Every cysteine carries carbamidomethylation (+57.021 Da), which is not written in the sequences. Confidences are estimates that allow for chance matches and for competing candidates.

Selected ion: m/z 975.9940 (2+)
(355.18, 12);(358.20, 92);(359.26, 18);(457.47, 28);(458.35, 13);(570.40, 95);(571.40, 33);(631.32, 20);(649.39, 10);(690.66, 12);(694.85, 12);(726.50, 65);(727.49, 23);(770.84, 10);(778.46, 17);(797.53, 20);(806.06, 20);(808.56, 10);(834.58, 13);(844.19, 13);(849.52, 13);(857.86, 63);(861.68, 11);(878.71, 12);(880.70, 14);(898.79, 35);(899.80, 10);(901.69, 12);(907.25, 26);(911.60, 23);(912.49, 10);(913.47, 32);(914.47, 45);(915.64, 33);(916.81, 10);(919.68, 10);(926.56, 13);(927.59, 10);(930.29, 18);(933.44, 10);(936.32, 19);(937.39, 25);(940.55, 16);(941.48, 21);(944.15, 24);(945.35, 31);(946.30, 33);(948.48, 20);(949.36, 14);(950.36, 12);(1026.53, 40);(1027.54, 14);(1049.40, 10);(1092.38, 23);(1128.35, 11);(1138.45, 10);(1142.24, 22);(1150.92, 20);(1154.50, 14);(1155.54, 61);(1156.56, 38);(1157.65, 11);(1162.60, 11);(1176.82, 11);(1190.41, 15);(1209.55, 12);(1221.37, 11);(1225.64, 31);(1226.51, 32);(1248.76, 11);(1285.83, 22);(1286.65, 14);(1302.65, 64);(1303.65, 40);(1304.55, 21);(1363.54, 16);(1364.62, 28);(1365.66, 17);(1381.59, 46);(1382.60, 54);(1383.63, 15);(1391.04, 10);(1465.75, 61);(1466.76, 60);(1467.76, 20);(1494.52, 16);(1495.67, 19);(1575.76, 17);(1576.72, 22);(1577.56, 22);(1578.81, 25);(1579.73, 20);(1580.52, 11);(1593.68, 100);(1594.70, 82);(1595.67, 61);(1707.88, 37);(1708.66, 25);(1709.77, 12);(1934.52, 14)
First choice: DGTVIYFEDNAGVIVNPK [almost certain]
Modified residues: none | Molecular formula: C88H135N21O29 | Calculated mass: 1949.9735 Da | Error: -0.0 ppm | Explained intensity: 51% | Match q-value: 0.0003 | Protein match: Putative 60S ribosomal protein L23 (C4B63_2g696, A0A2V2W1J5) | Protein positions: 91-108 | Organism: Trypanosoma cruzi | Measured neutral mass: 1949.973 Da | Residues whose order the peaks leave open: D1-V4, G12-V13, I14-V15, P17-K18
What each peak is:
mz,ion
358.20,y3
570.40,y5
726.50,y7
797.53,y8
911.60,y9
1026.53,y10
1155.54,y11
1302.65,y12
1465.75,y13
1578.81,y14
649.39,b6
1154.50,b10
1225.64,b11
1381.59,b13
1593.68,b15
1707.88,b16
355.18,b4-18
631.32,b6-18
778.46,b7-18
1363.54,b13-18
1364.62,b13-17
1575.76,b15-18
1576.72,b15-17
359.26,y3 iso1
571.40,y5 iso1
727.49,y7 iso1
912.49,y9 iso1
1027.54,y10 iso1
1156.56,y11 iso1
1303.65,y12 iso1
1365.66,b13-17 iso1
1466.76,y13 iso1
1577.56,b15-17 iso1
1579.73,y14 iso1
1594.70,b15 iso1

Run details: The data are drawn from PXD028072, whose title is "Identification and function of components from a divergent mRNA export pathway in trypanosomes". Species sampled: Trypanosoma cruzi Dm28c. Conditions of this sample: strain: Dm28c; treatment: pull-down bait TcSub2. Protein digestion was performed with trypsin. The experiment used LTQ Orbitrap XL ETD as its mass spectrometer. Fragments were measured at unit resolution, so match them within 0.5 m/z.